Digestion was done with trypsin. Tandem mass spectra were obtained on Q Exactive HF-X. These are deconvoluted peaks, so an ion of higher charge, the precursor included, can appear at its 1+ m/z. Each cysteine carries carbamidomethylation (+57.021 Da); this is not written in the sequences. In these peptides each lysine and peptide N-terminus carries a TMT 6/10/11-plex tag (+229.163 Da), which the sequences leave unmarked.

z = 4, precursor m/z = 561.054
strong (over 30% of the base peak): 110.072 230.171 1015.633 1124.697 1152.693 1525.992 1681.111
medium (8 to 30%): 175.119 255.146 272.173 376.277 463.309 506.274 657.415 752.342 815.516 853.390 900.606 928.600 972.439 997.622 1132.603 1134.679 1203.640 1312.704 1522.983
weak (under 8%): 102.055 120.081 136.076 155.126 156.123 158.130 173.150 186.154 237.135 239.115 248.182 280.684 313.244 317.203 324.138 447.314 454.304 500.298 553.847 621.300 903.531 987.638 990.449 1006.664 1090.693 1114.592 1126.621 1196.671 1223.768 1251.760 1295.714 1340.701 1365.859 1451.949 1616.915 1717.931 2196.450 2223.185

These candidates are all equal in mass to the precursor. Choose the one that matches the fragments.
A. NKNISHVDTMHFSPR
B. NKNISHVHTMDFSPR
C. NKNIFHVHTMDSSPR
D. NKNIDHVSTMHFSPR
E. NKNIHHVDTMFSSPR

Candidate B. Matching the b and y ions to the spectrum gives 9 for A, 12 for B, 4 for C, 5 for D and 4 for E.

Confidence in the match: 0.99
Peak annotations:
  110.072 imm. H
  120.081 imm. F
  175.119 y1
  230.171 tag ion
  237.135 internal HV
  239.115 internal HT
  255.146 y2-NH3
  272.173 y2
  506.274 y4
  621.300 y5
  752.342 y6
  815.516 b3
  853.390 y7
  900.606 a4
  928.600 b4
  972.439 y8-H2O
  987.638 a5
  990.449 y8
  997.622 b5-H2O
  1015.633 b5
  1124.697 a6
  1134.679 b6-H2O
  1152.693 b6
  1223.768 a7
  1251.760 b7
  1717.931 b11-H2O